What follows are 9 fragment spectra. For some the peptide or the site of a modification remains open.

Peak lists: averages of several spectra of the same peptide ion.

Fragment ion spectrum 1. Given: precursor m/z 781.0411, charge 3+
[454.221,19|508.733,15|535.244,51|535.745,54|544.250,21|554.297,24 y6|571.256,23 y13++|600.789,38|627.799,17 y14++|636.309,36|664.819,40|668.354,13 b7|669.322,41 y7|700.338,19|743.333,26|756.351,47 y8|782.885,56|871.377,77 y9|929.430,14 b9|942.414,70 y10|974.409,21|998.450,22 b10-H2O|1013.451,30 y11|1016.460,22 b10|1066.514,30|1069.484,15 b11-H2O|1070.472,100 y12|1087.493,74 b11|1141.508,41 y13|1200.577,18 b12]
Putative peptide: PILAGTDTC[+57.0215]SALAGAADSN[+0.9840]GGGVHK 45%; IPLAGTDTC[+57.0215]SALAGAADSN[+0.9840]GGGVHK 30%
These differ by one swap of neighbours.

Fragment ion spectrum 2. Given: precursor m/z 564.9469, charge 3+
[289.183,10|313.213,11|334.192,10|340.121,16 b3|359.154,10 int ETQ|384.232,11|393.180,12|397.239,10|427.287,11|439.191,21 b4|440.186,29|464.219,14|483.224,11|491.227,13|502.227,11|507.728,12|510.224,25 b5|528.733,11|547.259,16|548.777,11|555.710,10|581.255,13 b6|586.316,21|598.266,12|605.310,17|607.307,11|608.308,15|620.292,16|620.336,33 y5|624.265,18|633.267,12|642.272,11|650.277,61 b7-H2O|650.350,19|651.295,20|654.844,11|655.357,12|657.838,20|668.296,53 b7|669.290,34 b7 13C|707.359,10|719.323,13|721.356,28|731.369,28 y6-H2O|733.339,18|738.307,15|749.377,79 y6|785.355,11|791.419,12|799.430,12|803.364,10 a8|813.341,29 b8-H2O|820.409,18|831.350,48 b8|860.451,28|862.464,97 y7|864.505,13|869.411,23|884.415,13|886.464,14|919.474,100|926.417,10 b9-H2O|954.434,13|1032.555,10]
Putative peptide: HSDVAASYIETQLMK 99%
Modified residues: none

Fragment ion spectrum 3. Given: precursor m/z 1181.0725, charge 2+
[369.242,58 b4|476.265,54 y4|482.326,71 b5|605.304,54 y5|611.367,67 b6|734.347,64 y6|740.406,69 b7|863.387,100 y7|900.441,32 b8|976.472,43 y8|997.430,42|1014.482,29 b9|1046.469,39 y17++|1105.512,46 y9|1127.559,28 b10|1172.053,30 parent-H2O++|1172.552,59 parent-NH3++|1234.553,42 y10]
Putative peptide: GVIVLEEC[+57.0215]NLEEIEEEEISK 99%
Modified residues: carbamidomethylation on C8

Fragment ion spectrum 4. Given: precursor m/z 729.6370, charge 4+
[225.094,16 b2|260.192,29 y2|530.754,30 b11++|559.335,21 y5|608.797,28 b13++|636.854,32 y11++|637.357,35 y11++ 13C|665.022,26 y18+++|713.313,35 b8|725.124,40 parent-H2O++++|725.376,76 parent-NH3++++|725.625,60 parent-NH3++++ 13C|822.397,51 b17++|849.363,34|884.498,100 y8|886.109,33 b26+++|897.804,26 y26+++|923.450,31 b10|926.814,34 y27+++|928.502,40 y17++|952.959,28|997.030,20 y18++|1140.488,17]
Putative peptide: HSATTSAGPLHGVALNEPYKPLDAIDLK 90%
Modified residues: none

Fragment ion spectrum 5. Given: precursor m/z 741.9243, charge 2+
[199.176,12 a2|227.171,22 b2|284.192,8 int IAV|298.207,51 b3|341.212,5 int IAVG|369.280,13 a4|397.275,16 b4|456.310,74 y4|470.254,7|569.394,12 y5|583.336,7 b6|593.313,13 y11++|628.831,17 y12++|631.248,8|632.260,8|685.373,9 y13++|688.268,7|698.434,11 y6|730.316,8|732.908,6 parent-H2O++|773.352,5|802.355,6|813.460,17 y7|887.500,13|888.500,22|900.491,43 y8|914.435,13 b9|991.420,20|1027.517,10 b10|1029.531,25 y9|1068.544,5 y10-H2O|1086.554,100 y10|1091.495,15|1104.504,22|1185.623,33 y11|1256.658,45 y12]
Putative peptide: IIAVGESDEIPLVK 99%
Modified residues: none

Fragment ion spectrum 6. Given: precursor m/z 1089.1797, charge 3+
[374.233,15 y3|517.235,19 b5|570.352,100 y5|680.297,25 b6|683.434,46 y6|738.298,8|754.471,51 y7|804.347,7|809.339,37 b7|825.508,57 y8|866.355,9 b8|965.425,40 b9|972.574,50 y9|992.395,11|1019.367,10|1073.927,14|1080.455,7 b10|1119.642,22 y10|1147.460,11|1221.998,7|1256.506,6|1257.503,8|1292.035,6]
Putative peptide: LAC[+57.0215]TAYEGVDQDSTLEDDYFFAALPVVQK 90%
Modified residues: carbamidomethylation on C3

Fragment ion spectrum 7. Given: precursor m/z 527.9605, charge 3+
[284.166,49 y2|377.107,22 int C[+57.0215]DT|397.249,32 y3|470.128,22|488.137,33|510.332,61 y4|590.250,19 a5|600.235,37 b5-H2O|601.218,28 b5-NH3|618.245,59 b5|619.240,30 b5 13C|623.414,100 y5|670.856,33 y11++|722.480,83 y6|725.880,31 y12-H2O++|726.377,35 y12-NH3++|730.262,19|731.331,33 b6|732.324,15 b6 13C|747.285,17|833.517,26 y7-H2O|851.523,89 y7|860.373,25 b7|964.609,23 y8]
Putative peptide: IQC[+57.0215]DTLEVLLIHK 99%
Modified residues: carbamidomethylation on C3

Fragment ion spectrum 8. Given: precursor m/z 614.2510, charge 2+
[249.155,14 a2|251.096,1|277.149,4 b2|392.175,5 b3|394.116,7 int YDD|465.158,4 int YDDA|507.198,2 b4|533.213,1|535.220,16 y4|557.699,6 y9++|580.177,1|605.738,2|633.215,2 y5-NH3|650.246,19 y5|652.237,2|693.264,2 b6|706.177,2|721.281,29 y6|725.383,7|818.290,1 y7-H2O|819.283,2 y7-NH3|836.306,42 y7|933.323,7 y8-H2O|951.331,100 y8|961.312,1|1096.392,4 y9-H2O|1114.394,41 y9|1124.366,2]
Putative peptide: IYDDADC[+57.0215]EAR 99%
Modified residues: carbamidomethylation on C7

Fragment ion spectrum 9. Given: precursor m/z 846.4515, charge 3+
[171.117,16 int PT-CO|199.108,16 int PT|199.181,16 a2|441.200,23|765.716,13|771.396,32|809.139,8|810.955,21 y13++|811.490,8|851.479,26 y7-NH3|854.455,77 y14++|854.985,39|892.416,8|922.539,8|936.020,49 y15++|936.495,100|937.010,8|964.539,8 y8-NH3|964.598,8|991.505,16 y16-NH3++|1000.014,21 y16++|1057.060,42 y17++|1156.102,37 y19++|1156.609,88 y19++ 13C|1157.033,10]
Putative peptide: ILPTNQYSVTEYFLPIRPTER 90%
Modified residues: none

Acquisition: This one is from Zea mays. MS/MS fragmentation: CID.